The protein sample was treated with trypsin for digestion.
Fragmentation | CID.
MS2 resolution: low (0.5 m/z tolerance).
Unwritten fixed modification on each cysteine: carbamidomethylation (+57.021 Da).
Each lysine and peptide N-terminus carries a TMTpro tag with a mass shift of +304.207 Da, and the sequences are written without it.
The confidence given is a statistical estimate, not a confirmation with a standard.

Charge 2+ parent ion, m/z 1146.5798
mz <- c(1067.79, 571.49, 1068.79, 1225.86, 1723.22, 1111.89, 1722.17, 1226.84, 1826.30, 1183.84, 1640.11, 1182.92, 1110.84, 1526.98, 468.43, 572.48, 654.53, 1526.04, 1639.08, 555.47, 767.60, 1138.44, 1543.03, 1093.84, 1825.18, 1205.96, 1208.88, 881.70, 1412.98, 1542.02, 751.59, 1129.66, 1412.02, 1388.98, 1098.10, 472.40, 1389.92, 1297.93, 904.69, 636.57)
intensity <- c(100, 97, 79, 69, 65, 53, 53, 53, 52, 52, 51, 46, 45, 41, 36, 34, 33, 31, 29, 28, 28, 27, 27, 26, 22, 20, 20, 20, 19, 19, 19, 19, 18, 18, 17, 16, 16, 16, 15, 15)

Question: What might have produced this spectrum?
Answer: YSVLNNDDYFADVSPLR
Confidence: 0.99
Other contenders: n/a

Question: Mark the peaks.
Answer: 472.40 y4; 571.49 y5; 904.69 y8; 1067.79 y9; 1182.92 y10; 1297.93 y11; 1412.02 y12; 1526.04 y13; 1639.08 y14; 1825.18 y16; 468.43 b1; 555.47 b2; 654.53 b3; 767.60 b4; 881.70 b5; 1110.84 b7; 1225.86 b8; 1388.98 b9; 1722.17 b12; 636.57 b3-H2O; 1093.84 b7-NH3; 1208.88 b8-NH3; 572.48 y5 13C; 1068.79 y9 13C; 1226.84 b8 13C; 1389.92 b9 13C; 1412.98 y12 13C; 1723.22 b12 13C

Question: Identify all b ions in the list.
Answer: b1, b2, b3, b4, b5, b7, b8, b9 and b12.

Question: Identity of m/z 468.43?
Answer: The ion at m/z 468.43 is b1, corresponding to the first residue (Y), charge 1+.